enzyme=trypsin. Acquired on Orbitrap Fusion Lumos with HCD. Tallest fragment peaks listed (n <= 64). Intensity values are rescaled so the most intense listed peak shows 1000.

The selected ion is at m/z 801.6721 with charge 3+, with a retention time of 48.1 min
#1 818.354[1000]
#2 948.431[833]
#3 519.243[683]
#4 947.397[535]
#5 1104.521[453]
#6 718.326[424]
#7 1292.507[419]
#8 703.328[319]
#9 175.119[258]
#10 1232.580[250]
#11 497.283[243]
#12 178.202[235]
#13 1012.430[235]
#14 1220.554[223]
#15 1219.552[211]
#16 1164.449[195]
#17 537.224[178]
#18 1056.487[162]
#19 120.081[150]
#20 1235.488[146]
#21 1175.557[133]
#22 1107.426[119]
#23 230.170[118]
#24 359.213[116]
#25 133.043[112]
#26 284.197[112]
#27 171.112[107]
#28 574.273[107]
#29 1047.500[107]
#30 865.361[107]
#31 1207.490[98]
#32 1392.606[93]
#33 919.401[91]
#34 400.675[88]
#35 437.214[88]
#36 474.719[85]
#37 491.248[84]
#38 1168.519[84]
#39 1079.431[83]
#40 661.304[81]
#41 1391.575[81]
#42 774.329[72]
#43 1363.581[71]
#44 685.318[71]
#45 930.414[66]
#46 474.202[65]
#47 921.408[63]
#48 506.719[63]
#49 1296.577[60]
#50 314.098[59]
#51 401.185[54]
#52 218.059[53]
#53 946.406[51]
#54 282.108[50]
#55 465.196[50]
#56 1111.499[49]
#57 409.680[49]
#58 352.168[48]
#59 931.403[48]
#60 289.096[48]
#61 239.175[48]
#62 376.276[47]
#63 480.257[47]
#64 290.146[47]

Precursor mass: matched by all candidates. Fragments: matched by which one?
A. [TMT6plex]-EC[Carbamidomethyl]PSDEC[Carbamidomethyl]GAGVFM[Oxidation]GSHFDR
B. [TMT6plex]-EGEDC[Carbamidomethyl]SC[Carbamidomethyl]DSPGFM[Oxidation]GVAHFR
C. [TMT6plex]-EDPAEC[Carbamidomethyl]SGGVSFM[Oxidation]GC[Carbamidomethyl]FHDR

A, [TMT6plex]-EC[Carbamidomethyl]PSDEC[Carbamidomethyl]GAGVFM[Oxidation]GSHFDR. b and y ions matched to peaks: 22 for A, 3 for B and 5 for C.

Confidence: 99%
Peak assignments: y1 175.119; y2 290.146; y3 437.214; y4 574.273; y5 661.304; y6 718.326; y7 865.361; y8 1012.430; y8^2 506.719; y9 1111.499; y10 1168.519; y12 1296.577; b1 359.213; b2 519.243; b4 703.328; b5 818.354; b6 947.397; b7 1107.426; b8 1164.449; b9 1235.488; b10 1292.507; b11 1391.575; y8-64 948.431; y8-64^2 474.719; y9-64 1047.500; y10-64 1104.521; y11-64 1175.557; y12-64 1232.580; y13-64 1392.606; b4-18 685.318; a2 491.248; a6 919.401; a7 1079.431; a9 1207.490; a11 1363.581; internal C[Carbamidomethyl]G 218.059; internal C[Carbamidomethyl]GA 289.096; immonium F 120.081; immonium C(cam) 133.043; intact tag 230.170